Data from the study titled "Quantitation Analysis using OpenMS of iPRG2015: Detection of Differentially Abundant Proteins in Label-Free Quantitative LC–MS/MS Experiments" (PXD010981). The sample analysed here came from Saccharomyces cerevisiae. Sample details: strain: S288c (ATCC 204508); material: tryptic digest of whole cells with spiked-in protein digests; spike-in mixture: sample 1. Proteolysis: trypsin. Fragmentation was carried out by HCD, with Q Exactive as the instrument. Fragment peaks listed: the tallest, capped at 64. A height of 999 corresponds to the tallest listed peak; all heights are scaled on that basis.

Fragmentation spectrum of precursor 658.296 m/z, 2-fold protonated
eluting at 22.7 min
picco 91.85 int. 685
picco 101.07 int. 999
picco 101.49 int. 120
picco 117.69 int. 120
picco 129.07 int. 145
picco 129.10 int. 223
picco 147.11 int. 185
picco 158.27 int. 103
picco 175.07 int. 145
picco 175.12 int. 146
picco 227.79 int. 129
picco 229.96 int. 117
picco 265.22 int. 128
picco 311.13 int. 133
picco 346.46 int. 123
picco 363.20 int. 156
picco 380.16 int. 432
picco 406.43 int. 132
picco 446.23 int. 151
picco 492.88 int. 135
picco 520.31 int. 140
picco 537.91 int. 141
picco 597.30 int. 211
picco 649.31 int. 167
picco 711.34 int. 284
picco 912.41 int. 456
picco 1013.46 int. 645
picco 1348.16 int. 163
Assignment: SSQTSNNSFTSR (prob. 0.99)
Share of listed intensity explained: 45% | Cleavages seen: 7 of 11 | Source protein: Transcriptional regulator CRZ1 (CRZ1, P53968) | Protein positions: 409-420 | Species: Saccharomyces cerevisiae | Neutral mass: 1314.577 Da
Labelled peaks:
- immonium Q, 101.07
- y9, 1013.46
- y8, 912.41
- y6, 711.34
- y5, 597.30
- y3, 363.20
- y1, 175.12
- b2, 175.07